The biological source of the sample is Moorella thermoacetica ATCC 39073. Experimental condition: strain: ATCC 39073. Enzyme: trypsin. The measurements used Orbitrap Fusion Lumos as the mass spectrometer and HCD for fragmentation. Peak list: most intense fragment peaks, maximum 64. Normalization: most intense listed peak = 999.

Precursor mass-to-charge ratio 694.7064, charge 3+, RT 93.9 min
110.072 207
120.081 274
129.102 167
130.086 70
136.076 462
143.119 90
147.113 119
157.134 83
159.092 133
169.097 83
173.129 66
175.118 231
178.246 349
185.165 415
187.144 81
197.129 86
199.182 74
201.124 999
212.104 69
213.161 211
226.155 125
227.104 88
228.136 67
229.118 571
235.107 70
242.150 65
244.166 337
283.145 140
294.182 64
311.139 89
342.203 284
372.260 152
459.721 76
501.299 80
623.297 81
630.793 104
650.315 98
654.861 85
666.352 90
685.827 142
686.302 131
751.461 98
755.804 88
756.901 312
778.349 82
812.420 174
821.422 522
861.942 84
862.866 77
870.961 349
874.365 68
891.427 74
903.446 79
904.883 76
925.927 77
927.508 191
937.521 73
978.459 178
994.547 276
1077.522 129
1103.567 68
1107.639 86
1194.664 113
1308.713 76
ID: DIIVEGFNSLGWHLEKPK
Reliability: very strong
Other candidates: n/a
Calculated monoisotopic mass: 2081.0946 Da
Precursor error: +1.3 ppm
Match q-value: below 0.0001
Protein's organism: Moorella thermoacetica
Neutral mass: 2081.097 Da
Residues the ladder does not order: D1-I2, G6-F7, H13-L14
Ions assigned: 110.07 (Imm-H), 120.08 (Imm-F), 129.10 (y1-H2O), 130.09 (y1-NH3), 147.11 (y1), 159.09 (Imm-W), 185.17 (IV-CO internal), 201.12 (a2), 213.16 (IV internal), 226.16 (y2-H2O), 229.12 (b2), 242.15 (y4-H2O²⁺), 244.17 (y2), 342.20 (b3), 372.26 (y3), 501.30 (y4), 654.86 (y11²⁺), 751.46 (y6), 756.90 (y13²⁺), 812.42 (y14-H2O²⁺), 821.42 (y14²⁺), 861.94 (y15-H2O²⁺), 870.96 (y15²⁺), 927.51 (y16²⁺), 937.52 (y7), 994.55 (y8), 1107.64 (y9), 1194.66 (y10), 1308.71 (y11)